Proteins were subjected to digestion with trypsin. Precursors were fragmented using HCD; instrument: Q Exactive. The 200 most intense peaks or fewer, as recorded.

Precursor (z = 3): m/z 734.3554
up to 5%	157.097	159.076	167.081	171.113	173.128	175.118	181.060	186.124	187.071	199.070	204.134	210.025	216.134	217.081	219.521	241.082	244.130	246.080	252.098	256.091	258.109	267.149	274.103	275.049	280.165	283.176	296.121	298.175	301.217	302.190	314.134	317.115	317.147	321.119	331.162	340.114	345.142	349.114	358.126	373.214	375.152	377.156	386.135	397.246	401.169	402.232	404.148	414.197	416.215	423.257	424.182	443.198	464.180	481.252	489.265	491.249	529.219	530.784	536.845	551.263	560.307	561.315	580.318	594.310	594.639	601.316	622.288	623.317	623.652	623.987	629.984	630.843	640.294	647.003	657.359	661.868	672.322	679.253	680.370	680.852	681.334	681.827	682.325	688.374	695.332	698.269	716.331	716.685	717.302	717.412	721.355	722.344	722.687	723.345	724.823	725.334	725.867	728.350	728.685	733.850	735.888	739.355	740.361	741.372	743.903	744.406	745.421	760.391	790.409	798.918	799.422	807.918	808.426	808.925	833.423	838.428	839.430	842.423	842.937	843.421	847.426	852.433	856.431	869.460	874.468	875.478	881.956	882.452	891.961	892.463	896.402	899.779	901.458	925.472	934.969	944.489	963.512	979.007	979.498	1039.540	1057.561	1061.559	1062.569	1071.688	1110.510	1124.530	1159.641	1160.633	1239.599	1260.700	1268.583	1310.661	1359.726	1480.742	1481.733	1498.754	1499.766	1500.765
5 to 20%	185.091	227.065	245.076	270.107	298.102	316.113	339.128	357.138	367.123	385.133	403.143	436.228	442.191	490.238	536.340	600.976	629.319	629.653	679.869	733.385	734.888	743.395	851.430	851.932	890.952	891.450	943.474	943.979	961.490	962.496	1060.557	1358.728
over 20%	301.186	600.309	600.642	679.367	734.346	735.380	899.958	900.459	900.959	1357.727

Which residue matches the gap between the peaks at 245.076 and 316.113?
The observed gap, 71.037, agrees with the residue mass of alanine (A), 71.037.

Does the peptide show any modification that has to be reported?
Yes, as follows: carbamidomethylation on K15.

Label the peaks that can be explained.
204.134 = y2; 301.186 = y3; 402.232 = y4; 489.265 = y5; 560.307 = y6; 745.421 = y7; 373.214 = y7(2+); 874.468 = y8; 961.490 = y9; 481.252 = y9(2+); 1060.557 = y10; 530.784 = y10(2+); 1159.641 = y11; 580.318 = y11(2+); 630.843 = y12(2+); 1357.727 = y13; 679.367 = y13(2+); 743.395 = y14(2+); 807.918 = y15(2+); 851.430 = y16(2+); 899.958 = y17(2+); 943.474 = y18(2+); 629.319 = y18(3+); 979.007 = y19(2+); 245.076 = b2; 316.113 = b3; 403.143 = b4; 186.124 = y2-18; 283.176 = y3-18; 798.918 = y15-18(2+); 842.423 = y16-18(2+); 890.952 = y17-18(2+); 891.450 = y17-17(2+); 934.969 = y18-17(2+); 227.065 = b2-18; 298.102 = b3-18; 385.133 = b4-18; 698.269 = b7-18; 217.081 = a2; 375.152 = a4; 728.350 = parent-18(3+); 728.685 = parent-17(3+); 157.097 = int(SP-28); 159.076 = int(AS); 167.081 = int(SP-18); 185.091 = int(SP); 187.071 = int(DA); 256.091 = int(DAS-18); 258.109 = int(EQ); 274.103 = int(DAS); 280.165 = int(PTV-18); 296.121 = int(PSE-18); 298.175 = int(PTV); 314.134 = int(PSE); 397.246 = int(PTVV); 442.191 = int(PSEQ); 640.294 = int(PSEQPT); 246.080 = b2 M+1; 302.190 = y3 M+1; 317.115 = b3 M+1; 386.135 = b4-18 M+1; 404.148 = b4 M+1; 443.198 = int(PSEQ) M+1; 561.315 = y6 M+1; 629.653 = y18(3+) M+1; 629.984 = y18(3+) M+2; 679.869 = y13(2+) M+1; 680.370 = y13(2+) M+2; 799.422 = y15-18(2+) M+1; 808.426 = y15(2+) M+1; 808.925 = y15(2+) M+2; 851.932 = y16(2+) M+1; 852.433 = y16(2+) M+2; 875.478 = y8 M+1; 900.459 = y17(2+) M+1; 900.959 = y17(2+) M+2; 901.458 = y17(2+) M+3; 943.979 = y18(2+) M+1; 944.489 = y18(2+) M+2; 962.496 = y9 M+1; 1061.559 = y10 M+1; 1062.569 = y10 M+2; 1358.728 = y13 M+1; 1359.726 = y13 M+2

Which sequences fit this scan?
EDASPSEQPTVVSEK[Carbamidomethyl]ASTPGK, 90%